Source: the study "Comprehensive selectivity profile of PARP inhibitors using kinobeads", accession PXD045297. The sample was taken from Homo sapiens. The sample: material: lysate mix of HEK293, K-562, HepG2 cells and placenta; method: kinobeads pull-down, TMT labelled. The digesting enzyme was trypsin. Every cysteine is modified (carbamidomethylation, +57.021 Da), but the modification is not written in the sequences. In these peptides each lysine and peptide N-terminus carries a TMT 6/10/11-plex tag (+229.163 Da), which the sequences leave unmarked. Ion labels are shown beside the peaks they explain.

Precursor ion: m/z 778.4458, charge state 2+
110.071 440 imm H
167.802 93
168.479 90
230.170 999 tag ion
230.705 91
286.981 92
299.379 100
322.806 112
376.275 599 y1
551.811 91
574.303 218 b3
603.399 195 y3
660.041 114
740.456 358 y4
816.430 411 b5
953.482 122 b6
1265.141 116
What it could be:
  ETNIEHNLK, almost certain
Modifications: only the fixed ones; Elemental formula: C62[13C]8H116N16[15N]2O21; Theoretical neutral mass: 1554.8772 Da; Precursor error: -0.1 ppm; Share of listed intensity explained: 79%; Backbone bonds with an ion: 4 of 8; Source protein: STE20-like serine/threonine-protein kinase (SLK, Q9H2G2); Organism: Homo sapiens; Observed mass: 1554.877 Da; Termini: one end was not made by the enzyme